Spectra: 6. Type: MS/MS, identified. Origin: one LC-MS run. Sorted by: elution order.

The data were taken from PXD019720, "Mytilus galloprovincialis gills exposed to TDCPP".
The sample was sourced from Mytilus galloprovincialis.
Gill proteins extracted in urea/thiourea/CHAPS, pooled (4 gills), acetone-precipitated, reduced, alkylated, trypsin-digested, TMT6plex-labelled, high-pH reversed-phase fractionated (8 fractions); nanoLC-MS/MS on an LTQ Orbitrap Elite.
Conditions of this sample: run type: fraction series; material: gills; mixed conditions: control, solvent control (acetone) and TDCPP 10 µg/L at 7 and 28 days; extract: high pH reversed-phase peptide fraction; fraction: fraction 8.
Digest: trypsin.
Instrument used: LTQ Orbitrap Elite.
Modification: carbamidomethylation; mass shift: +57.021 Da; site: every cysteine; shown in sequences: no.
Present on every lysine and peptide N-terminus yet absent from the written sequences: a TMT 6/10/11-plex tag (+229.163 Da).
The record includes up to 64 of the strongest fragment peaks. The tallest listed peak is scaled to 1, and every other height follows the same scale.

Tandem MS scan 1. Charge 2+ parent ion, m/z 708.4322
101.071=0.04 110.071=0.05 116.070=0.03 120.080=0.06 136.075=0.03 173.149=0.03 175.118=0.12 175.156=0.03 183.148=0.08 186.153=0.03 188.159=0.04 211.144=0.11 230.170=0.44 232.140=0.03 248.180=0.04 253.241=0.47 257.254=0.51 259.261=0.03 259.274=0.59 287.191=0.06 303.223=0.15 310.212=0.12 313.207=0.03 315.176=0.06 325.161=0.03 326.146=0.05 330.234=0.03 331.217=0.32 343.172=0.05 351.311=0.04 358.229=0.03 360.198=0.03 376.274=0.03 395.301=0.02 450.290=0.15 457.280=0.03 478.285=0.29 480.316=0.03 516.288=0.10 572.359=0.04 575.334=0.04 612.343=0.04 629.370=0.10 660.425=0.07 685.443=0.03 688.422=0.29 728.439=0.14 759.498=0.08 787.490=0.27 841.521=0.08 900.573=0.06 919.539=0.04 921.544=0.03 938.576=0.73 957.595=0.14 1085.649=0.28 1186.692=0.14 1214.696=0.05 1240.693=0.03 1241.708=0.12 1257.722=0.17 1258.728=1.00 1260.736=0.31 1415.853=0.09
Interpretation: TFPIVIGVQGR (99%)
PTMs: only the fixed ones; Calculated mass: 1414.8499 Da; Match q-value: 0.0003; Residues whose order the peaks leave open: none
Ions assigned:
101.071=0.04[Q immonium] 110.071=0.05[unknown] 116.070=0.03[unknown] 120.080=0.06[F immonium] 136.075=0.03[unknown] 173.149=0.03[unknown] 175.118=0.12[y1] 175.156=0.03[unknown] 183.148=0.08[unknown] 186.153=0.03[unknown] 188.159=0.04[unknown] 211.144=0.11[unknown] 230.170=0.44[tag ion] 232.140=0.03[y2] 248.180=0.04[unknown] 253.241=0.47[unknown] 257.254=0.51[unknown] 259.261=0.03[unknown] 259.274=0.59[unknown] 287.191=0.06[unknown] 303.223=0.15[a1] 310.212=0.12[int(PIV)] 313.207=0.03[unknown] 315.176=0.06[unknown] 325.161=0.03[unknown] 326.146=0.05[unknown] 330.234=0.03[unknown] 331.217=0.32[b1] 343.172=0.05[y3-NH3] 351.311=0.04[unknown] 358.229=0.03[unknown] 360.198=0.03[y3] 376.274=0.03[unknown] 395.301=0.02[unknown] 450.290=0.15[a2] 457.280=0.03[int(FPIV)] 478.285=0.29[b2] 480.316=0.03[int(PIVIG)] 516.288=0.10[y5] 572.359=0.04[unknown] 575.334=0.04[b3] 612.343=0.04[y6-NH3] 629.370=0.10[y6] 660.425=0.07[a4] 685.443=0.03[unknown] 688.422=0.29[b4] 728.439=0.14[y7] 759.498=0.08[a5] 787.490=0.27[b5] 841.521=0.08[y8] 900.573=0.06[b6] 919.539=0.04[unknown] 921.544=0.03[y9-NH3] 938.576=0.73[y9] 957.595=0.14[b7] 1085.649=0.28[y10] 1186.692=0.14[unknown] 1214.696=0.05[unknown] 1240.693=0.03[unknown] 1241.708=0.12[unknown] 1257.722=0.17[unknown] 1258.728=1.00[unknown] 1260.736=0.31[unknown] 1415.853=0.09[p]

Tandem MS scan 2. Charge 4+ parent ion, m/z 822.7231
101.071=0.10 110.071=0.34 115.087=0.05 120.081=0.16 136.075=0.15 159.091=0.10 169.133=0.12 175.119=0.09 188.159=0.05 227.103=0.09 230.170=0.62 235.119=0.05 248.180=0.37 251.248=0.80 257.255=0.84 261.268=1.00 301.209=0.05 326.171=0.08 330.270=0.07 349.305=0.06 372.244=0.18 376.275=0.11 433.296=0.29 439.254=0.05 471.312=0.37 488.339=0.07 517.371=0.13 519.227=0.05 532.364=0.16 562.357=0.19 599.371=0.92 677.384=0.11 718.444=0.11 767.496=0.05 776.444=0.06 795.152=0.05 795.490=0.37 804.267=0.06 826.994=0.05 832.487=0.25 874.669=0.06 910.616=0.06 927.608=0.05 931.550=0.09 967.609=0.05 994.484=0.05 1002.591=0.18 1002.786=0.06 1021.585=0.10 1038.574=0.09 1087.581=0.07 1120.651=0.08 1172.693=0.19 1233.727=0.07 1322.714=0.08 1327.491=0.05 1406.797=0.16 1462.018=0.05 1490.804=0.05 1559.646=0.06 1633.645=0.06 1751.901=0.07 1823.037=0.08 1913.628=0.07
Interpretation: AAVQPVPEVLLHNLGNPHGIAVNWVGK (99%)
PTMs: only the fixed ones; Calculated mass: 3286.8708 Da; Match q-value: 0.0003; Residues whose order the peaks leave open: P5-V6, P7-E8, L11-N16, P17-H18, G19-I20
Ions assigned:
101.071=0.10[Q immonium] 110.071=0.34[H immonium] 115.087=0.05[unknown] 120.081=0.16[unknown] 136.075=0.15[unknown] 159.091=0.10[W immonium] 169.133=0.12[unknown] 175.119=0.09[unknown] 188.159=0.05[unknown] 227.103=0.09[unknown] 230.170=0.62[tag ion] 235.119=0.05[unknown] 248.180=0.37[unknown] 251.248=0.80[unknown] 257.255=0.84[unknown] 261.268=1.00[unknown] 301.209=0.05[b1] 326.171=0.08[int(VPE)] 330.270=0.07[unknown] 349.305=0.06[unknown] 372.244=0.18[b2] 376.275=0.11[y1] 433.296=0.29[y2] 439.254=0.05[int(PEVL)] 471.312=0.37[b3] 488.339=0.07[unknown] 517.371=0.13[unknown] 519.227=0.05[unknown] 532.364=0.16[y3] 562.357=0.19[unknown] 599.371=0.92[b4] 677.384=0.11[unknown] 718.444=0.11[y4] 767.496=0.05[a6] 776.444=0.06[unknown] 795.152=0.05[unknown] 795.490=0.37[b6] 804.267=0.06[unknown] 826.994=0.05[unknown] 832.487=0.25[y5] 874.669=0.06[unknown] 910.616=0.06[unknown] 927.608=0.05[unknown] 931.550=0.09[y6] 967.609=0.05[unknown] 994.484=0.05[unknown] 1002.591=0.18[y7] 1002.786=0.06[unknown] 1021.585=0.10[b8] 1038.574=0.09[unknown] 1087.581=0.07[unknown] 1120.651=0.08[b9] 1172.693=0.19[y9] 1233.727=0.07[b10] 1322.714=0.08[unknown] 1327.491=0.05[unknown] 1406.797=0.16[y11] 1462.018=0.05[unknown] 1490.804=0.05[unknown] 1559.646=0.06[unknown] 1633.645=0.06[unknown] 1751.901=0.07[unknown] 1823.037=0.08[unknown] 1913.628=0.07[unknown]

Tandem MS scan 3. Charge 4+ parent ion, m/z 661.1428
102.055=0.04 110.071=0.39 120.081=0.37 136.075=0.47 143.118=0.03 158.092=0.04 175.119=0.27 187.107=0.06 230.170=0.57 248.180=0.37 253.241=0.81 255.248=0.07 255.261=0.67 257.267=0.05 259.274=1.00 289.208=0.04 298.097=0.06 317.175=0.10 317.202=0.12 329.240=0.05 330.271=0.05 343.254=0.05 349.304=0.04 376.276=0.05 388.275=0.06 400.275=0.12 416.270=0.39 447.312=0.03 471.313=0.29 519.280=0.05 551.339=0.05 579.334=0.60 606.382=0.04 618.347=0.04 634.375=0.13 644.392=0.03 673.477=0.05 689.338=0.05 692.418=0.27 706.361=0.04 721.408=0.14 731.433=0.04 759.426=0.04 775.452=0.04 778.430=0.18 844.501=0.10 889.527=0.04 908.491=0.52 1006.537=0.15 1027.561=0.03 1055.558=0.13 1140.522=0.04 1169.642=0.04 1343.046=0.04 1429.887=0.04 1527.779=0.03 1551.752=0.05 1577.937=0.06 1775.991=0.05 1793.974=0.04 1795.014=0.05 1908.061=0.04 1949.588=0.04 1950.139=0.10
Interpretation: SVYITDFLLNKLDKER (99%)
PTMs: only the fixed ones; Calculated mass: 2640.5459 Da; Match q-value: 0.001; Residues whose order the peaks leave open: T5-D6, L8-K11, L12-E15
Ions assigned:
102.055=0.04[E immonium] 110.071=0.39[unknown] 120.081=0.37[F immonium] 136.075=0.47[Y immonium] 143.118=0.03[unknown] 158.092=0.04[y1-NH3] 175.119=0.27[y1] 187.107=0.06[unknown] 230.170=0.57[tag ion] 248.180=0.37[unknown] 253.241=0.81[unknown] 255.248=0.07[unknown] 255.261=0.67[unknown] 257.267=0.05[unknown] 259.274=1.00[unknown] 289.208=0.04[a1] 298.097=0.06[unknown] 317.175=0.10[unknown] 317.202=0.12[b1] 329.240=0.05[unknown] 330.271=0.05[unknown] 343.254=0.05[unknown] 349.304=0.04[unknown] 376.276=0.05[unknown] 388.275=0.06[a2] 400.275=0.12[unknown] 416.270=0.39[b2] 447.312=0.03[unknown] 471.313=0.29[unknown] 519.280=0.05[unknown] 551.339=0.05[a3] 579.334=0.60[b3] 606.382=0.04[unknown] 618.347=0.04[unknown] 634.375=0.13[unknown] 644.392=0.03[y3-NH3] 673.477=0.05[unknown] 689.338=0.05[unknown] 692.418=0.27[b4] 706.361=0.04[unknown] 721.408=0.14[unknown] 731.433=0.04[unknown] 759.426=0.04[y4-NH3] 775.452=0.04[b5-H2O] 778.430=0.18[unknown] 844.501=0.10[unknown] 889.527=0.04[y5] 908.491=0.52[b6] 1006.537=0.15[unknown] 1027.561=0.03[a7] 1055.558=0.13[b7] 1140.522=0.04[unknown] 1169.642=0.04[unknown] 1343.046=0.04[unknown] 1429.887=0.04[unknown] 1527.779=0.03[unknown] 1551.752=0.05[unknown] 1577.937=0.06[unknown] 1775.991=0.05[unknown] 1793.974=0.04[unknown] 1795.014=0.05[unknown] 1908.061=0.04[unknown] 1949.588=0.04[unknown] 1950.139=0.10[y12]

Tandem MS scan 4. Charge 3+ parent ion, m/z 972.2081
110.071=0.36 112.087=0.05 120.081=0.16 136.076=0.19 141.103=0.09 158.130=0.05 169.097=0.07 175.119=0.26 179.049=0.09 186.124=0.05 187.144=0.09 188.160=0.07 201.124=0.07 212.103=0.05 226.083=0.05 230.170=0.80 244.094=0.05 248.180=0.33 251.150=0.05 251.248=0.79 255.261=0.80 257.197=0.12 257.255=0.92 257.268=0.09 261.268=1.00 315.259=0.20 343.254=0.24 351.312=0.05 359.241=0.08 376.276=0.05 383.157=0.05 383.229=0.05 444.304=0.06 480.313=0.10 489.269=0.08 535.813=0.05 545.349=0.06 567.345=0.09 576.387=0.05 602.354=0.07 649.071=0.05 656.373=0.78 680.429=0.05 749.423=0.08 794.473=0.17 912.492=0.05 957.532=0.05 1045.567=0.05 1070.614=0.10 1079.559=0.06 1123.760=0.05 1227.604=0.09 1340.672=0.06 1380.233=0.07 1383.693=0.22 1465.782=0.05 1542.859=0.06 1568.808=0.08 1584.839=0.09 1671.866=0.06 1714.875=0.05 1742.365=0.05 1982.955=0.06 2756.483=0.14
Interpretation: LHSLNYLLFAIGVGPYRDPAELAR (90%)
PTMs: only the fixed ones; Calculated mass: 2913.6068 Da; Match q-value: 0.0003; Protein: VWFA domain-containing protein (MGAL_10B052808, A0A8B6CB10); Organism: Mytilus galloprovincialis; Residues whose order the peaks leave open: L8-F9, A10-D18, P19-E21, L22-A23
Ions assigned:
110.071=0.36[H immonium] 112.087=0.05[R-NH3 immonium] 120.081=0.16[F immonium] 136.076=0.19[Y immonium] 141.103=0.09[unknown] 158.130=0.05[unknown] 169.097=0.07[unknown] 175.119=0.26[y1] 179.049=0.09[unknown] 186.124=0.05[unknown] 187.144=0.09[unknown] 188.160=0.07[unknown] 201.124=0.07[unknown] 212.103=0.05[unknown] 226.083=0.05[unknown] 230.170=0.80[tag ion] 244.094=0.05[unknown] 248.180=0.33[unknown] 251.150=0.05[unknown] 251.248=0.79[unknown] 255.261=0.80[unknown] 257.197=0.12[unknown] 257.255=0.92[unknown] 257.268=0.09[unknown] 261.268=1.00[unknown] 315.259=0.20[a1] 343.254=0.24[b1] 351.312=0.05[unknown] 359.241=0.08[y3] 376.276=0.05[unknown] 383.157=0.05[unknown] 383.229=0.05[unknown] 444.304=0.06[unknown] 480.313=0.10[b2] 489.269=0.08[unknown] 535.813=0.05[b7++] 545.349=0.06[unknown] 567.345=0.09[b3] 576.387=0.05[unknown] 602.354=0.07[unknown] 649.071=0.05[unknown] 656.373=0.78[y6] 680.429=0.05[b4] 749.423=0.08[unknown] 794.473=0.17[b5] 912.492=0.05[unknown] 957.532=0.05[b6] 1045.567=0.05[unknown] 1070.614=0.10[b7] 1079.559=0.06[unknown] 1123.760=0.05[unknown] 1227.604=0.09[y11-NH3] 1340.672=0.06[unknown] 1380.233=0.07[unknown] 1383.693=0.22[y13-NH3] 1465.782=0.05[unknown] 1542.859=0.06[unknown] 1568.808=0.08[unknown] 1584.839=0.09[y15] 1671.866=0.06[unknown] 1714.875=0.05[y16-NH3] 1742.365=0.05[unknown] 1982.955=0.06[unknown] 2756.483=0.14[unknown]

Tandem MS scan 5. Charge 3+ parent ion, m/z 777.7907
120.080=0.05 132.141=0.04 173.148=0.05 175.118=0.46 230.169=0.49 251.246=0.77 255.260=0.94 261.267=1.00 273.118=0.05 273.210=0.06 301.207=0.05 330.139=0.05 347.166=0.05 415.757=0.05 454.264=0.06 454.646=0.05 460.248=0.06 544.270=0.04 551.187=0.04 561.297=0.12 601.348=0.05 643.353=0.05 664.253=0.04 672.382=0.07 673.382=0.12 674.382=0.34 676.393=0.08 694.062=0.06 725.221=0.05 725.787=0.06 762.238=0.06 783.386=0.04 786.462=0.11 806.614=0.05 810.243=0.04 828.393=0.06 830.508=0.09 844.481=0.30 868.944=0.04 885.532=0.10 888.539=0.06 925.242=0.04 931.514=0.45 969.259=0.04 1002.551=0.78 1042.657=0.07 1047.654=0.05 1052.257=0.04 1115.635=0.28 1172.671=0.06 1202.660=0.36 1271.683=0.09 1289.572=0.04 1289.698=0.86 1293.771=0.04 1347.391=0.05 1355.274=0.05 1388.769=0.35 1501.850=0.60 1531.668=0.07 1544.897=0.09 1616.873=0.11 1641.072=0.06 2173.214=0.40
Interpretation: AGKDLVSSLASGLLTIGDR (99%)
PTMs: only the fixed ones; Calculated mass: 2330.3575 Da; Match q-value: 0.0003; Protein: ATP-citrate synthase (MGAL_10B008351, A0A8B6DV70); Organism: Mytilus galloprovincialis; Residues whose order the peaks leave open: G2-K3, G17-D18
Ions assigned:
120.080=0.05[unknown] 132.141=0.04[unknown] 173.148=0.05[unknown] 175.118=0.46[y1] 230.169=0.49[tag ion] 251.246=0.77[unknown] 255.260=0.94[unknown] 261.267=1.00[unknown] 273.118=0.05[y2-NH3] 273.210=0.06[a1] 301.207=0.05[b1] 330.139=0.05[y3-NH3] 347.166=0.05[y3] 415.757=0.05[b4++] 454.264=0.06[unknown] 454.646=0.05[unknown] 460.248=0.06[y4] 544.270=0.04[y5-NH3] 551.187=0.04[unknown] 561.297=0.12[y5] 601.348=0.05[unknown] 643.353=0.05[unknown] 664.253=0.04[unknown] 672.382=0.07[unknown] 673.382=0.12[unknown] 674.382=0.34[y6] 676.393=0.08[unknown] 694.062=0.06[unknown] 725.221=0.05[unknown] 725.787=0.06[unknown] 762.238=0.06[unknown] 783.386=0.04[unknown] 786.462=0.11[unknown] 806.614=0.05[unknown] 810.243=0.04[unknown] 828.393=0.06[unknown] 830.508=0.09[b4] 844.481=0.30[y8] 868.944=0.04[unknown] 885.532=0.10[unknown] 888.539=0.06[unknown] 925.242=0.04[unknown] 931.514=0.45[y9] 969.259=0.04[unknown] 1002.551=0.78[y10] 1042.657=0.07[b6] 1047.654=0.05[unknown] 1052.257=0.04[unknown] 1115.635=0.28[y11] 1172.671=0.06[unknown] 1202.660=0.36[y12] 1271.683=0.09[y13-H2O] 1289.572=0.04[unknown] 1289.698=0.86[y13] 1293.771=0.04[unknown] 1347.391=0.05[unknown] 1355.274=0.05[unknown] 1388.769=0.35[y14] 1501.850=0.60[y15] 1531.668=0.07[unknown] 1544.897=0.09[b12] 1616.873=0.11[y16] 1641.072=0.06[unknown] 2173.214=0.40[unknown]

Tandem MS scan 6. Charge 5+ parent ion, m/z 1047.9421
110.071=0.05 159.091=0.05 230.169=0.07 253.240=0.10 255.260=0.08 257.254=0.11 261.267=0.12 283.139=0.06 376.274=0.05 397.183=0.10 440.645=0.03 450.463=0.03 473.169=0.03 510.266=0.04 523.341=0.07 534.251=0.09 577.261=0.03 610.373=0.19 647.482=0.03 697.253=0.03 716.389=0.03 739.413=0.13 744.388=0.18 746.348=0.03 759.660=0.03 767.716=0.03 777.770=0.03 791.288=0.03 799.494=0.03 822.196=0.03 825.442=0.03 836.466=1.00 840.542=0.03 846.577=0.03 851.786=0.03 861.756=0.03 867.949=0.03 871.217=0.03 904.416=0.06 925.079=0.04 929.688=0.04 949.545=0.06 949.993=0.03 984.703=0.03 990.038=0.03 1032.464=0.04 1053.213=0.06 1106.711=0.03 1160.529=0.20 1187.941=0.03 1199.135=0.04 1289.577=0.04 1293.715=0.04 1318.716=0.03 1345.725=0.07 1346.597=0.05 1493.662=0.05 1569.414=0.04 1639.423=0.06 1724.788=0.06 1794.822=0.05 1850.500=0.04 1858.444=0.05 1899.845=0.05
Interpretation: GSCPICQQWFMVAHLLAEKSDVHFQVYTVPANNLPESFK (90%)
PTMs: only the fixed ones; Calculated mass: 5234.6753 Da; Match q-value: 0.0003; Residues whose order the peaks leave open: G1-C3, P4-I5, M11-A13, H14-V29, P30-N33
Ions assigned:
110.071=0.05[H immonium] 159.091=0.05[W immonium] 230.169=0.07[tag ion] 253.240=0.10[unknown] 255.260=0.08[unknown] 257.254=0.11[unknown] 261.267=0.12[unknown] 283.139=0.06[int(PAN)] 376.274=0.05[y1] 397.183=0.10[int(PANN)] 440.645=0.03[unknown] 450.463=0.03[unknown] 473.169=0.03[unknown] 510.266=0.04[int(PANNL)] 523.341=0.07[y2] 534.251=0.09[b3] 577.261=0.03[unknown] 610.373=0.19[y3] 647.482=0.03[unknown] 697.253=0.03[unknown] 716.389=0.03[a5] 739.413=0.13[y4] 744.388=0.18[b5] 746.348=0.03[unknown] 759.660=0.03[unknown] 767.716=0.03[unknown] 777.770=0.03[unknown] 791.288=0.03[unknown] 799.494=0.03[unknown] 822.196=0.03[unknown] 825.442=0.03[unknown] 836.466=1.00[y5] 840.542=0.03[unknown] 846.577=0.03[unknown] 851.786=0.03[unknown] 861.756=0.03[unknown] 867.949=0.03[unknown] 871.217=0.03[unknown] 904.416=0.06[b6] 925.079=0.04[unknown] 929.688=0.04[unknown] 949.545=0.06[y6] 949.993=0.03[unknown] 984.703=0.03[unknown] 990.038=0.03[unknown] 1032.464=0.04[b7] 1053.213=0.06[unknown] 1106.711=0.03[unknown] 1160.529=0.20[b8] 1187.941=0.03[unknown] 1199.135=0.04[unknown] 1289.577=0.04[unknown] 1293.715=0.04[unknown] 1318.716=0.03[unknown] 1345.725=0.07[y10] 1346.597=0.05[b9] 1493.662=0.05[b10] 1569.414=0.04[unknown] 1639.423=0.06[unknown] 1724.788=0.06[unknown] 1794.822=0.05[b13] 1850.500=0.04[unknown] 1858.444=0.05[unknown] 1899.845=0.05[unknown]